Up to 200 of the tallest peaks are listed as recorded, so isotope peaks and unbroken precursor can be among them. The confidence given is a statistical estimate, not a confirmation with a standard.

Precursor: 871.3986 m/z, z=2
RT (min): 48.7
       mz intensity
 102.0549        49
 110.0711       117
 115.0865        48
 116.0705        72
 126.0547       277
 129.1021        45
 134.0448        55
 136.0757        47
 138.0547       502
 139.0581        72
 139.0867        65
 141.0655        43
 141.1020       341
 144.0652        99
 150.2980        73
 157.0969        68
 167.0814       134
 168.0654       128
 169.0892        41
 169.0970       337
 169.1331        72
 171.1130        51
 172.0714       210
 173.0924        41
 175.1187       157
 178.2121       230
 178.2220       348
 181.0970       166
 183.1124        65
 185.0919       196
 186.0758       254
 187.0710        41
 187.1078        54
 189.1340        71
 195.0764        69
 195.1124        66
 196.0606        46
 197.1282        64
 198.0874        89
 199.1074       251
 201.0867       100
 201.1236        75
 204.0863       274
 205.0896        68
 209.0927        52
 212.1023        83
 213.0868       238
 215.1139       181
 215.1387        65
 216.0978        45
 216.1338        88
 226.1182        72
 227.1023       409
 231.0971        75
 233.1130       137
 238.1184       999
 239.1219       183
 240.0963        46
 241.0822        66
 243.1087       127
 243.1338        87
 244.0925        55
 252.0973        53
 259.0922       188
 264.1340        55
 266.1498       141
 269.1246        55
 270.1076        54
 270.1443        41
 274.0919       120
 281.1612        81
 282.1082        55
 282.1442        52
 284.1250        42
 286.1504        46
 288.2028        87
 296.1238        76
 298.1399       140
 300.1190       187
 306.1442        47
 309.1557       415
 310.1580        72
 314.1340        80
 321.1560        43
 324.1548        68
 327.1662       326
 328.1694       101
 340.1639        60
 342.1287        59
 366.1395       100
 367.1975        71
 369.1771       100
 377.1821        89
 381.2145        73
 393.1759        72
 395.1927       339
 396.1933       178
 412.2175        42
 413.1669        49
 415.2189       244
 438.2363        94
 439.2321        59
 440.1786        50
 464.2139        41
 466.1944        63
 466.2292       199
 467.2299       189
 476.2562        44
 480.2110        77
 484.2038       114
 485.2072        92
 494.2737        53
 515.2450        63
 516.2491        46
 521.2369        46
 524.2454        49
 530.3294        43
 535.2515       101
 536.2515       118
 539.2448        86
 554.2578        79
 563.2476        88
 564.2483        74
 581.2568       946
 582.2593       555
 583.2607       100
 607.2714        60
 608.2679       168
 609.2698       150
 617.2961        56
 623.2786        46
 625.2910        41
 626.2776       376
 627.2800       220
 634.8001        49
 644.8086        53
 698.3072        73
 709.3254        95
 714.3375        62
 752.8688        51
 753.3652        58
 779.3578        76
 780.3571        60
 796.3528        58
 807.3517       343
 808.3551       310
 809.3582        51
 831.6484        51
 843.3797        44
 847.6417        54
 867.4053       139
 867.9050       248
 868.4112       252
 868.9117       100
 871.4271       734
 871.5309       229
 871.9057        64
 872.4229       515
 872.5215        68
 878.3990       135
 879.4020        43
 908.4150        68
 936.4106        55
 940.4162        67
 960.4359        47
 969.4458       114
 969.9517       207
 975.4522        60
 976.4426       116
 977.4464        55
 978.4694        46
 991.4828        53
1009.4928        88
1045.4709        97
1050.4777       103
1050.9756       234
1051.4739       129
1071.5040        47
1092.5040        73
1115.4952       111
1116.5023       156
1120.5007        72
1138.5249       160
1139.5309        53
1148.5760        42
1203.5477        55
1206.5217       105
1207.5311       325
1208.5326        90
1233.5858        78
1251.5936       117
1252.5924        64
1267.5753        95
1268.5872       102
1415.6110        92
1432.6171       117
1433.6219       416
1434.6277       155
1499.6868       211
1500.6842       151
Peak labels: immonium E (102.0549) | y1+ (134.0448) | b3+ (172.0714) | a4+ (215.1139) | y2+ (233.1130) | b4+ (243.1087) | b5+ (340.1639) | b7+ (524.2454) | b10+ (709.3254) | b11+ (796.3528) | b13+ (940.4162) | b15-H2O+ (1120.5007) | b16-H2O+ (1233.5858) | b16+ (1251.5936) | b16+ M+1 (1252.5924) | y16+ (1499.6868) | y16+ M+1 (1500.6842)
Matches:
1. GGGAPPSGGASSGPTIEEVD	85%
Mods: none
Theoretical neutral mass: 1740.7802 Da
Share of listed intensity explained: 7%
Bonds covered: 10 of 19
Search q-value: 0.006
Neutral mass: 1740.783 Da
Peptide ends: one end was not made by the enzyme

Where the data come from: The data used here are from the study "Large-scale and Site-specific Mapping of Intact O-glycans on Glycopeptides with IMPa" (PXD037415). The study covers Homo sapiens and Mus musculus. The peptides come from proteins digested with trypsin. Instrument: Orbitrap Fusion Lumos, HCD.